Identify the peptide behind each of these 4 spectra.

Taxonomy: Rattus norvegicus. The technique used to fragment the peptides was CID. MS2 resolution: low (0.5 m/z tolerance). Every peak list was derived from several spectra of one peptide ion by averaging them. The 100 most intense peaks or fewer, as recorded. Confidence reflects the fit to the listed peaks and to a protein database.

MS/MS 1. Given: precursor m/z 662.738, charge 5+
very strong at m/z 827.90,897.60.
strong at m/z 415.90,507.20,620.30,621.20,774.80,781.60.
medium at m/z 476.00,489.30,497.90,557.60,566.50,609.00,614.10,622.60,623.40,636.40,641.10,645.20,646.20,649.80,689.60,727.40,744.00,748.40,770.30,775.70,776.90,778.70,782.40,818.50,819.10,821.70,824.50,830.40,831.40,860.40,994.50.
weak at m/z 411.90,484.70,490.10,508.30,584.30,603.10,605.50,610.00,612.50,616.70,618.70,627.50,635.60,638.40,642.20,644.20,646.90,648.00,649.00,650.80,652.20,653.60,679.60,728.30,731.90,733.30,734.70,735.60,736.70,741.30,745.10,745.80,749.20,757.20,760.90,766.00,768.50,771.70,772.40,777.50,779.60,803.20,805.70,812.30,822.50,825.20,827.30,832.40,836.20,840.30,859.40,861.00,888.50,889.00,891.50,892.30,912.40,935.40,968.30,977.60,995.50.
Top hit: TNWHATEQYIIEPEKIHELFPLLNMDK
Confidence: almost certain, 99%
Could also be: -
Peaks accounted for: {"415.90": "y7²⁺", "507.20": "y4", "508.30": "y4 13C", "566.50": "b9²⁺", "620.30": "y5", "733.30": "y6", "744.00": "b12²⁺", "781.60": "y19³⁺", "830.40": "y7", "831.40": "y7 13C", "840.30": "b7", "897.60": "b22³⁺", "977.60": "y8 or b16²⁺"}

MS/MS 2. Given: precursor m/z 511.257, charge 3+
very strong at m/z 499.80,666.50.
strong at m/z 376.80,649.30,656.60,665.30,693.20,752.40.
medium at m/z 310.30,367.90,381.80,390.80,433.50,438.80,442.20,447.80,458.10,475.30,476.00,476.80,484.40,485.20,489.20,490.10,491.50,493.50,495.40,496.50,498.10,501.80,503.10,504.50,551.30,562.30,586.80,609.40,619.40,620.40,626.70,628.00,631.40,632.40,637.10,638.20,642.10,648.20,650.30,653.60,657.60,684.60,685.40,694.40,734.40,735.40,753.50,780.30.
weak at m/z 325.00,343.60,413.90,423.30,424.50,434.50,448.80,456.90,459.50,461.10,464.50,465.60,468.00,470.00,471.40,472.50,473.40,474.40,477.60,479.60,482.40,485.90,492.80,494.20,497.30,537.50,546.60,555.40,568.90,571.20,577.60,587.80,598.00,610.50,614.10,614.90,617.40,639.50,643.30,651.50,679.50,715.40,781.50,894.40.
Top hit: RLYESMNSQYLK
Confidence: almost certain, 99%
Could also be: -
Peaks accounted for: {"376.80": "y6²⁺", "390.80": "b6²⁺", "423.30": "y3", "442.20": "y7²⁺", "447.80": "b7²⁺", "485.90": "y8²⁺", "491.50": "b8²⁺", "551.30": "y4", "555.40": "b9²⁺", "562.30": "b4", "649.30": "b5", "650.30": "b5 13C", "693.20": "b11²⁺", "752.40": "y6", "753.50": "y6 13C", "780.30": "b6", "894.40": "b7"}

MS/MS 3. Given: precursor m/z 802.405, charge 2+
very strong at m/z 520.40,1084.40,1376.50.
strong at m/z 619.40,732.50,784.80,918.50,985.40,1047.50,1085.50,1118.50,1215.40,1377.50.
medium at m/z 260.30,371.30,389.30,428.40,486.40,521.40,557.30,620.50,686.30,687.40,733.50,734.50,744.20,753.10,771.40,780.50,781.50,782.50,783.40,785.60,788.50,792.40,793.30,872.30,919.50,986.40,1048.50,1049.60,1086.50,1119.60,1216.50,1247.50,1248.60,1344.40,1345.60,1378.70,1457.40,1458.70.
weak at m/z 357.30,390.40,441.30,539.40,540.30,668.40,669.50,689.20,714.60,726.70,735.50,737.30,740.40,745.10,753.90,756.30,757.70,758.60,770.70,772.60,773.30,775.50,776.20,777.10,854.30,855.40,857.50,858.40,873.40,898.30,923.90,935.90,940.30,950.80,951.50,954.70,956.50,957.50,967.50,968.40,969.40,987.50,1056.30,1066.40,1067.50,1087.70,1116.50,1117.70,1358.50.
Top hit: VQEEAEWLVMELK
Confidence: almost certain, 99%
Could also be: -
Peaks accounted for: {"260.30": "y2", "357.30": "b3", "389.30": "y3", "390.40": "y3 13C", "486.40": "b4", "520.40": "y4", "521.40": "y4 13C", "557.30": "b5", "619.40": "y5", "620.50": "y5 13C", "686.30": "b6", "687.40": "b6 13C", "732.50": "y6", "733.50": "y6 13C", "753.10": "y12²⁺", "854.30": "b7-H2O", "872.30": "b7", "873.40": "b7 13C", "918.50": "y7", "919.50": "y7 13C", "967.50": "b8-H2O", "968.40": "b8-NH3", "969.40": "b8-NH3 13C", "985.40": "b8", "986.40": "b8 13C", "1047.50": "y8", "1048.50": "y8 13C", "1066.40": "b9-H2O", "1084.40": "b9", "1085.50": "b9 13C", "1118.50": "y9", "1119.60": "y9 13C", "1215.40": "b10", "1216.50": "b10 13C", "1247.50": "y10", "1248.60": "y10 13C", "1344.40": "b11", "1345.60": "b11 13C", "1358.50": "y11-H2O", "1376.50": "y11", "1377.50": "y11 13C"}

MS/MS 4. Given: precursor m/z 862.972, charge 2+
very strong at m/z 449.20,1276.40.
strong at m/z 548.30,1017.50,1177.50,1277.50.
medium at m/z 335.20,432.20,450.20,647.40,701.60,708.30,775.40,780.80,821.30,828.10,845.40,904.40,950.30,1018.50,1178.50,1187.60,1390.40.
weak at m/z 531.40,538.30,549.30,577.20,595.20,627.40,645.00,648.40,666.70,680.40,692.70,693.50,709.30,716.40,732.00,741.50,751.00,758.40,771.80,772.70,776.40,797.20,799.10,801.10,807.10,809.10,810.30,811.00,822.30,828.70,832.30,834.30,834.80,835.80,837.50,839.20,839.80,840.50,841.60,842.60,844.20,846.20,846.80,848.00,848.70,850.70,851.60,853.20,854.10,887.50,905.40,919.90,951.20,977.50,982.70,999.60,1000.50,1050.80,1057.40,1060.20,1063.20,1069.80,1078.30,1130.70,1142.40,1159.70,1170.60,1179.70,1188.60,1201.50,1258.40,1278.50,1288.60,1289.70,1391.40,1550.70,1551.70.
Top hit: Q(pyro)IVLTGILEQVVNC(cam)R
Confidence: almost certain, 99%
Could also be: -
Peaks accounted for: {"335.20": "y2", "432.20": "y3-NH3", "449.20": "y3", "450.20": "y3 13C", "538.30": "b5", "548.30": "y4", "549.30": "y4 13C", "577.20": "b6-H2O", "595.20": "b6", "647.40": "y5", "648.40": "y5 13C", "701.60": "y12²⁺", "708.30": "b7", "709.30": "b7 13C", "758.40": "y6-NH3", "775.40": "y6", "776.40": "y6 13C", "821.30": "b8", "822.30": "b8 13C", "904.40": "y7", "905.40": "y7 13C", "950.30": "b9", "951.20": "b9 13C", "1000.50": "y8-NH3", "1017.50": "y8", "1018.50": "y8 13C", "1130.70": "y9", "1159.70": "b11-H2O", "1170.60": "y10-NH3", "1177.50": "b11", "1178.50": "b11 13C", "1187.60": "y10", "1188.60": "y10 13C", "1288.60": "y11", "1289.70": "y11 13C", "1550.70": "b14", "1551.70": "b14 13C"}